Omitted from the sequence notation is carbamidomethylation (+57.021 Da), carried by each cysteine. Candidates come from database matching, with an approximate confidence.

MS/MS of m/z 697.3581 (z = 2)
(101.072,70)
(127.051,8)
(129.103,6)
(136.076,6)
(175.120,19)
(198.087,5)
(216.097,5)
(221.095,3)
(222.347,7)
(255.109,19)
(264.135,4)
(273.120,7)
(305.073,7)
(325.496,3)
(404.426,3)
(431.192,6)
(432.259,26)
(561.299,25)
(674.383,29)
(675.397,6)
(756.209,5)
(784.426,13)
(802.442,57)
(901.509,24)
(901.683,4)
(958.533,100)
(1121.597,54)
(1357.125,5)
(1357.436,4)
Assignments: {"y1": 175.12, "y4": 432.26, "y5": 561.30, "y6": 674.38, "y7": 802.44, "y8": 901.51, "y9": 958.53, "y10": 1121.60, "b3": 273.12, "y7-H2O": 784.43, "b2-H2O": 127.05, "b3-H2O": 255.11, "SQ-H2O internal": 198.09, "SQ internal": 216.10, "Q immonium": 101.07, "Y immonium": 136.08}
Likeliest peptide: GSQYGVQLESAVR (99%)
Molecular formula: C59H96N18O21; Matched intensity: 88%; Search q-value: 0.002; Precursor neutral mass: 1392.702 Da; Residues whose order the peaks leave open: G1-Q3, S10-V12

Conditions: Protease: trypsin. The instrument in this experiment was Q Exactive HF; ions were fragmented by HCD.